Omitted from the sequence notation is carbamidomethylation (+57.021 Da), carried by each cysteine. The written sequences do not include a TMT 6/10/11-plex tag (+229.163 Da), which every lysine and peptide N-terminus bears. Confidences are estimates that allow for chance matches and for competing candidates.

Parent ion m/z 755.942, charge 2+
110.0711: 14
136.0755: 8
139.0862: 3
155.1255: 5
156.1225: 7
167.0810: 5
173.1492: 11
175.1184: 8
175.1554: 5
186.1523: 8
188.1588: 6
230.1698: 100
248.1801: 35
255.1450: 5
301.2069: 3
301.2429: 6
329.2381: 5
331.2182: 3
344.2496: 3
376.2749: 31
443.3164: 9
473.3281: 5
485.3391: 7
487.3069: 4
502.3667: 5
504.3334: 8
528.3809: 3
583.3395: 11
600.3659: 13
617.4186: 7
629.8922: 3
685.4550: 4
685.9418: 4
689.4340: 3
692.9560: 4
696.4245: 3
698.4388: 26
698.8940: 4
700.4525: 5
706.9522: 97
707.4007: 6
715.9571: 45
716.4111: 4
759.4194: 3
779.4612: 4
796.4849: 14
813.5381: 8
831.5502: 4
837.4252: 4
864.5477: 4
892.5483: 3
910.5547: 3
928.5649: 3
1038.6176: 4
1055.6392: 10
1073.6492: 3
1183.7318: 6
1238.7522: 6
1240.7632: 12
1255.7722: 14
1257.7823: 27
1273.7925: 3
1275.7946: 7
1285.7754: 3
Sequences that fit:
  VRDLT[Phospho]IQK, 0.99
Modifications: phosphorylation on T5; Chemical formula: C58[13C]8H118N15[15N]2O20P; Calculated mass: 1509.8686 Da; Explained intensity: 46%; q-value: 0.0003; Source protein: Aspartate--tRNA ligase, cytoplasmic (DARS1, P14868); Residues: 48-55; Organism: Homo sapiens
Peak labels: 376.27 is y1 +K, 504.33 is y2 +Q, 617.42 is y3 +I, 329.24 is b1 +V, 485.34 is b2 +R, 600.37 is b3 +D, 487.31 is y2-NH3, 700.45 is y4-H3PO4, 813.54 is y5-H3PO4, 928.56 is y6-H3PO4, 583.34 is b3-NH3, 696.42 is b4-NH3, 796.48 is b5-H3PO4, 301.24 is a1, 706.95 is precursor-H3PO4^2, 230.17 is intact tag

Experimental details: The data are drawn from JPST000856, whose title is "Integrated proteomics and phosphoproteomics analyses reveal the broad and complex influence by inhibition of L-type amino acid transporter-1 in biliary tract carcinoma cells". In terms of species, the sample is from Homo sapiens. Cleavage enzyme: trypsin. The mass spectrometer used for acquisition was Q Exactive.